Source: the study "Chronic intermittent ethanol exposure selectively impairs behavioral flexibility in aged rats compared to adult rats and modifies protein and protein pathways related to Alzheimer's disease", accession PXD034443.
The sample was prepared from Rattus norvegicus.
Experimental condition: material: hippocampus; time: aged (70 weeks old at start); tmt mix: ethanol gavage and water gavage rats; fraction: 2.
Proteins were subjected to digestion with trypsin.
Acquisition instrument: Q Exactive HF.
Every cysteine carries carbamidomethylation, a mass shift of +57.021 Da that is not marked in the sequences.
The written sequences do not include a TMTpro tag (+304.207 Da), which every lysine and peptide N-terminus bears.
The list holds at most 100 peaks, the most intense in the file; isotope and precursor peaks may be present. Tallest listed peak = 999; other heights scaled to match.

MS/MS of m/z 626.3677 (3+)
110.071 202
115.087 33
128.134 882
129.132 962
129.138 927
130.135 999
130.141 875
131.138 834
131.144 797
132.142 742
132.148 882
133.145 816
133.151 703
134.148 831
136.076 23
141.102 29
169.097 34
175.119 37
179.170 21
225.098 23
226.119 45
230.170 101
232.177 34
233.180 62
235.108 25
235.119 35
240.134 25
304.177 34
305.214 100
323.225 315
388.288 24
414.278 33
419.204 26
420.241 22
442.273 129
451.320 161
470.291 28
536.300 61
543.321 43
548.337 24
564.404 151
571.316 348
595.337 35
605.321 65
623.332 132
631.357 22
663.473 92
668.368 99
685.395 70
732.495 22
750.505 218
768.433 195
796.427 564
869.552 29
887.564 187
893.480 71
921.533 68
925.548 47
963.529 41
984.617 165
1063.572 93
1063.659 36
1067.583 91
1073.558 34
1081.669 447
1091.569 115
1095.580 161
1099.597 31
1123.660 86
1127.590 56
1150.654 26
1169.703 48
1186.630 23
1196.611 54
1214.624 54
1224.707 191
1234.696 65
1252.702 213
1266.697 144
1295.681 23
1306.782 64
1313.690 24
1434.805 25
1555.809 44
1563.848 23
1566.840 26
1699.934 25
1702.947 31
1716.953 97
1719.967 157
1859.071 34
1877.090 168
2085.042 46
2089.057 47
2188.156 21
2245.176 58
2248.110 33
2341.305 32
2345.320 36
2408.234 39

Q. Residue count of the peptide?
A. Residue count: 11.

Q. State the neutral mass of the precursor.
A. Neutral mass = 3 × (m/z − 1.00728) = 1876.081 Da.

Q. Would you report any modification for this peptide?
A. No, nothing to report.

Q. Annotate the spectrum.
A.
451.320,y1
564.404,y2
663.473,y3
750.505,y4
887.564,y5
984.617,y6
1081.669,y7
1306.782,y9
442.273,b1
571.316,b2
668.368,b3
796.427,b4
893.480,b5
1127.590,b7
1214.624,b8
1313.690,b9
732.495,y4-H2O
869.552,y5-H2O
1063.659,y7-H2O
1196.611,b8-H2O
1295.681,b9-H2O
414.278,a1
543.321,a2
768.433,a4
1099.597,a7
1186.630,a8
1877.090,precursor
225.098,internal HS
226.119,internal PQ
235.119,internal PH
419.204,internal PPHS
631.357,internal PPHSVL
110.071,imm. H
305.214,whole tag
128.134,reporter ion
129.132,reporter ion
129.138,reporter ion
130.135,reporter ion
130.141,reporter ion
131.138,reporter ion
131.144,reporter ion
132.142,reporter ion
132.148,reporter ion
133.145,reporter ion
133.151,reporter ion
134.148,reporter ion

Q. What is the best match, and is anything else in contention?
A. HEPQPPHSVLK
Conf.: 0.99
Other contenders: none close

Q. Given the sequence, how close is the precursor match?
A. -0.2 ppm, based on a calculated m/z of 626.3678.

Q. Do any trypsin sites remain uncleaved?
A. No missed cleavages.

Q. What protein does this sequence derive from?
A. NCK interacting protein with SH3 domain (Nckipsd, D3ZWX4), residues 655 to 665.

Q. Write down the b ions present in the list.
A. b1, b2, b3, b4, b5, b7, b8 and b9.